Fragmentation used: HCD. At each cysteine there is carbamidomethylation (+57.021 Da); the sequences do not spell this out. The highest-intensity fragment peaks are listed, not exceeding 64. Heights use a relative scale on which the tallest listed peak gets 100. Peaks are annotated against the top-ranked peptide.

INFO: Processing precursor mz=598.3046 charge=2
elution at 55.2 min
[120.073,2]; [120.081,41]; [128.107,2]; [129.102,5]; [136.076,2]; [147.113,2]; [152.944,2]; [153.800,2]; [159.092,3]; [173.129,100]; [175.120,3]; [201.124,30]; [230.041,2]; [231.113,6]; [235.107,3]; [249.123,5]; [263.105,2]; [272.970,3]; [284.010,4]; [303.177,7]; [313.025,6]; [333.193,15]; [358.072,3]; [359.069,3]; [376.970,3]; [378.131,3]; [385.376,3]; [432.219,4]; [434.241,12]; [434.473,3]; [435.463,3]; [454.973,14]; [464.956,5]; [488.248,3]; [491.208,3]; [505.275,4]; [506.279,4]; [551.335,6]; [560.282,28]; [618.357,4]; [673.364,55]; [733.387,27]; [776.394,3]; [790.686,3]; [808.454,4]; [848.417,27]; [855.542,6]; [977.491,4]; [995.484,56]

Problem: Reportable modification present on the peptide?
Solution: Modifications to report: none.

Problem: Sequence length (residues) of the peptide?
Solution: 10 amino acid residues.

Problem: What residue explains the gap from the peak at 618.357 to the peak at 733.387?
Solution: With a residue mass of 115.027, aspartate (D) matches the gap of 115.030.

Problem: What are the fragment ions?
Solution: imm. F = 120.081, y1-H2O = 129.102, y1 = 147.113, imm. W = 159.092, a2 = 173.129, b2 = 201.124, internal FD-CO = 235.107, internal FD = 263.105, y2 = 333.193, internal FDD = 378.131, y3 = 434.241, y4-NH3 = 488.248, y4 = 505.275, y5 = 618.357, y6 = 733.387, y7 = 848.417, y8 = 995.484

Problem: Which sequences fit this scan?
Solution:
  SLFDDLATWK - confident, 99%

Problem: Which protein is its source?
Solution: E3 ubiquitin-protein ligase TRIM13 (TRIM13, O60858), residues 339 to 348.

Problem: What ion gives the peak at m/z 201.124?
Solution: The m/z 201.124 peak is b2, meaning the first 2 residues (SL), charge 1+.

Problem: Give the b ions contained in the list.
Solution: b2.

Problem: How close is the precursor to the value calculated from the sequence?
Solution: The calculated value is m/z 598.3033, and the resulting error is +2.1 ppm.